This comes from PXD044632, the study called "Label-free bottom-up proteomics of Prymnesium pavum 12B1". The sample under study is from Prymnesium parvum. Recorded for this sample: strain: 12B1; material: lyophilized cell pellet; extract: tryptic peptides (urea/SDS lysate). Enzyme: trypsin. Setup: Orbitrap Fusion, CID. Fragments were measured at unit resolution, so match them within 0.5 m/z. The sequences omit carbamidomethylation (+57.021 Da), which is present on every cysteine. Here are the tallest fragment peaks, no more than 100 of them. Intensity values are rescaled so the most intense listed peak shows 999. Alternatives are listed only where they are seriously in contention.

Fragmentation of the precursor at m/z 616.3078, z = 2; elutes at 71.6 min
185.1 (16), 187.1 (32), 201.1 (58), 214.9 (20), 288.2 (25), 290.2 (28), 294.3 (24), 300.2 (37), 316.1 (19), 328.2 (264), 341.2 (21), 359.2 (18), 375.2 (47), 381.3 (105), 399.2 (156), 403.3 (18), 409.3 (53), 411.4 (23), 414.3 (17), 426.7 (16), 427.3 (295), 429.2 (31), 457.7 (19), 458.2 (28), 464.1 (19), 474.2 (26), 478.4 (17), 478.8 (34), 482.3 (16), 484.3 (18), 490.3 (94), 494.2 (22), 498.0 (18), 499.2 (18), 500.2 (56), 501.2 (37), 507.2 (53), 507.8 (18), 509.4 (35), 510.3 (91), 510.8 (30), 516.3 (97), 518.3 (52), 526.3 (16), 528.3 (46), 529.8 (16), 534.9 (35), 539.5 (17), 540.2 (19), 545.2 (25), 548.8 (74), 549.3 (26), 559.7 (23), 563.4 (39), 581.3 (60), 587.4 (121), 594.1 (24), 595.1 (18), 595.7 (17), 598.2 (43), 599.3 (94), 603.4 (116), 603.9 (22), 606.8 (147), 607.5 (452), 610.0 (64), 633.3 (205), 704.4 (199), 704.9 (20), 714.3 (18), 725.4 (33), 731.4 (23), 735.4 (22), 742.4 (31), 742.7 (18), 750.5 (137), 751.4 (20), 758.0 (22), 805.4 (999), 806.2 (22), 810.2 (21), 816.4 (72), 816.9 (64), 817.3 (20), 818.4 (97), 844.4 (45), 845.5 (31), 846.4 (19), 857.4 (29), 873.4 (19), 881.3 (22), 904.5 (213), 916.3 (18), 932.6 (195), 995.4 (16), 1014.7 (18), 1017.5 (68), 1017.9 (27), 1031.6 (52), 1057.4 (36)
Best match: VDLVTADDLDR
Certainty: 99%
Molecular formula: C51H86N14O21
Theoretical neutral mass: 1230.6092 Da
Mass error: -6.6 ppm
Source protein: CobW C-terminal domain-containing protein (AB1Y20_004920, A0AB34IY23)
Location: 168-178
Precursor neutral mass: 1230.601 Da
Ion assignments: 805.4 y7, 607.5 prec-H2O++, 427.3 b4, 328.2 b3, 904.5 y8, 633.3 y5, 704.4 y6, 399.2 a4, 599.3 b6, 510.3 b5-H2O, 1017.5 y9, 581.3 b6-H2O, 409.3 b4-H2O, 518.3 y4, 528.3 b5, 300.2 a3, 1057.4 b10, 187.1 a2, 290.2 y2